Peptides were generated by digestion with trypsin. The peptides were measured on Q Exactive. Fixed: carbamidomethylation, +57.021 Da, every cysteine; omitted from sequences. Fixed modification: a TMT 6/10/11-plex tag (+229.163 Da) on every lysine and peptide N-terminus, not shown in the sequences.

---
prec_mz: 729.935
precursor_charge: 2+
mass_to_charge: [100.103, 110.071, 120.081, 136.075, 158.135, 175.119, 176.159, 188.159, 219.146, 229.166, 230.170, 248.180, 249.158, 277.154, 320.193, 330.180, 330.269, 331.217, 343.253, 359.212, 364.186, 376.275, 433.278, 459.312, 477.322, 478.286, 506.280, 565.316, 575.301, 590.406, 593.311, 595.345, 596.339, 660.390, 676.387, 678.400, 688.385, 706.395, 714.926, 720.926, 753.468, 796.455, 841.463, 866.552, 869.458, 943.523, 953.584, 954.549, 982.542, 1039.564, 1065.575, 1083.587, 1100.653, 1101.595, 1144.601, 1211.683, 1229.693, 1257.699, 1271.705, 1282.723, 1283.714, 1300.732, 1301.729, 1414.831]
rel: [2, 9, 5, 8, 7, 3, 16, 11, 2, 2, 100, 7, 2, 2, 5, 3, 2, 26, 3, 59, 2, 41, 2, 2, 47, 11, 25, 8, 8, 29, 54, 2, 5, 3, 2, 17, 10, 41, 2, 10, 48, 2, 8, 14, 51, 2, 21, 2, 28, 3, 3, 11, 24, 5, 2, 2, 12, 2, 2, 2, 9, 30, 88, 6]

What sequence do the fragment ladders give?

With m/z 729.935 and charge 2+, the precursor has a neutral mass of 1457.855 Da.

y ladder (C-terminus first), start = water + proton (19.018):
y1 376.275: +357.257 = K(+229.16)
y2 477.322: +101.047 = T
y3 590.406: +113.084 = L/I
y4 753.468: +163.062 = Y
y5 866.552: +113.084 = L/I
y6 953.584: +87.032 = S
y7 1100.653: +147.069 = F
Mass difference, last y ion to MH+: 358.21 = E with the terminal +229.16

b series read N-terminus first; origin at a proton (1.007):
b1 359.212: +358.205 = E with the terminal +229.16
b2 506.280: +147.068 = F
b3 593.311: +87.031 = S
b4 706.395: +113.084 = L/I
b5 869.458: +163.063 = Y
b6 982.542: +113.084 = L/I
b7 1083.587: +101.045 = T
The last b ion falls 357.27 short of MH+ minus water, which corresponds to K(+229.16)

This spectrum was matched to EFSIYLTK, which has a computed mass of 1457.854 Da. These steps cannot tell L from I.

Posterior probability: 0.99
Fragment annotation: 120.081 Imm-F, 136.075 Imm-Y, 230.170 tag ion, 249.158 internal IY-CO, 277.154 internal IY, 331.217 a1, 359.212 b1, 364.186 internal SIY, 376.275 y1, 459.312 y2-H2O, 477.322 y2, 478.286 a2, 506.280 b2, 565.316 a3, 575.301 b3-H2O, 590.406 y3, 593.311 b3, 678.400 a4, 688.385 b4-H2O, 706.395 b4, 720.926 prec-H2O++, 753.468 y4, 841.463 a5, 866.552 y5, 869.458 b5, 953.584 y6, 954.549 a6, 982.542 b6, 1065.575 b7-H2O, 1083.587 b7, 1100.653 y7